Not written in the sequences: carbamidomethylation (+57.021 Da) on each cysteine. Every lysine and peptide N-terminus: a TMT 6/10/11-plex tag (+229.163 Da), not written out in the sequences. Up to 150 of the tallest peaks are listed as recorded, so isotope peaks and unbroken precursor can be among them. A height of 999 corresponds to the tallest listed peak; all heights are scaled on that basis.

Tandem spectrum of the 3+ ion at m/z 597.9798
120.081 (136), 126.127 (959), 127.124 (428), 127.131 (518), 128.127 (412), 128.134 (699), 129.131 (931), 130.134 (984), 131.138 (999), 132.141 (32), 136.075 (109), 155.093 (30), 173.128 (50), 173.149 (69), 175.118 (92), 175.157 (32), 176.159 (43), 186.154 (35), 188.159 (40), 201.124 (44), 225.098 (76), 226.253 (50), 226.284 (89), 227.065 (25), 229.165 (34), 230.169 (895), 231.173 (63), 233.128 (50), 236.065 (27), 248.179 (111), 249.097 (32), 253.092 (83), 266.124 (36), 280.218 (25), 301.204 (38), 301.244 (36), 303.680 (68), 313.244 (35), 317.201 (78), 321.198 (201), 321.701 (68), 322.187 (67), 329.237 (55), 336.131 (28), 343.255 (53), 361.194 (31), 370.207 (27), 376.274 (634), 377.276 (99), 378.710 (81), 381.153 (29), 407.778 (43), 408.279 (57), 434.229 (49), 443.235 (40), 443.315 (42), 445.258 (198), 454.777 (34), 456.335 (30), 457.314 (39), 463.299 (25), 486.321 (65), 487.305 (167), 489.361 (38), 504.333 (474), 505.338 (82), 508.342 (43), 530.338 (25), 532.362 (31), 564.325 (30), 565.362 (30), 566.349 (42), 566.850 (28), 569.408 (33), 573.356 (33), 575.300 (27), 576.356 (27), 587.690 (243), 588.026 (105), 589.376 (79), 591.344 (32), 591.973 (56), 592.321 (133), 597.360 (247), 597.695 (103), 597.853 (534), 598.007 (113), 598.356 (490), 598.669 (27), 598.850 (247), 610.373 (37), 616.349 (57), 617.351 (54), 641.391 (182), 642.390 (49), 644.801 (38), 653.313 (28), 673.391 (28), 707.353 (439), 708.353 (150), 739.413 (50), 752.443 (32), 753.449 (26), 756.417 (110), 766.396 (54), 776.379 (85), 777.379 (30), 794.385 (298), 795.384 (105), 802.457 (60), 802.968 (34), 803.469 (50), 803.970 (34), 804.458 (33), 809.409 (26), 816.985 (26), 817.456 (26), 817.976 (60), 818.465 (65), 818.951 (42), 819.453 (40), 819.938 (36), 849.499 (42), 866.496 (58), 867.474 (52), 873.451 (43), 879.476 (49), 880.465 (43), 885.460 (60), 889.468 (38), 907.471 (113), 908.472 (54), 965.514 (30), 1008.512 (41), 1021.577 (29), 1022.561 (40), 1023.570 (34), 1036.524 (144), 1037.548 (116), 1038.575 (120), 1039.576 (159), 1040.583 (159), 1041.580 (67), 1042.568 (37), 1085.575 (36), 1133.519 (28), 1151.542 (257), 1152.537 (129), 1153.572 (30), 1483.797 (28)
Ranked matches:
  SQFDSLEDHQK | 0.99
Formula: C72[13C]8H124N18[15N]2O26
Theoretical neutral mass: 1790.9205 Da
Cleavages seen: 10 of 10
Source protein: DnaJ homolog subfamily C member 25 (DNAJC25, Q9H1X3)
Location: 295-305
Species: Homo sapiens
Precursor neutral mass: 1790.918 Da
Annotation:
- imm(F), 120.08
- reporter, 126.13
- reporter, 127.12
- reporter, 127.13
- reporter, 128.13
- reporter, 128.13
- reporter, 129.13
- reporter, 130.13
- reporter, 131.14
- reporter M+1, 132.14
- SL-CO internal, 173.13
- SL internal, 201.12
- DH-CO internal, 225.10
- tag ion, 230.17
- tag ion M+1, 231.17
- DH internal, 253.09
- HQ internal, 266.12
- b(1), 317.20
- y(3)²⁺, 321.20
- y(3)²⁺ M+1, 321.70
- y(1), 376.27
- y(1) M+1, 377.28
- y(4)²⁺, 378.71
- DHQ internal, 381.15
- y(5)-H2O²⁺, 434.23
- y(5)²⁺, 443.24
- b(2), 445.26
- y(2)-H2O, 486.32
- y(2)-NH3, 487.31
- y(2), 504.33
- y(2) M+1, 505.34
- b(3)-NH3, 575.30
- precursor-H2O³⁺, 591.97
- b(3), 592.32
- y(3), 641.39
- y(3) M+1, 642.39
- b(9)²⁺, 644.80
- b(4), 707.35
- b(4) M+1, 708.35
- y(4), 756.42
- a(5), 766.40
- b(5)-H2O, 776.38
- b(5)-H2O M+1, 777.38
- b(5), 794.39
- b(5) M+1, 795.38
- a(6), 879.48
- y(5), 885.46
- b(6), 907.47
- b(6) M+1, 908.47
- y(7), 1085.58
- b(8)-H2O, 1133.52
- b(8), 1151.54
- b(8) M+1, 1152.54

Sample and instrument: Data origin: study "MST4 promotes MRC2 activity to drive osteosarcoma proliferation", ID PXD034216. The specimen is from Homo sapiens. Experimental condition: strain: SaOS-2; material: osteosarcoma cells; tmt mix: MST4 overexpression and empty vector control, three replicates each. Proteolysis: trypsin. Recorded with HCD fragmentation (instrument: Orbitrap Fusion).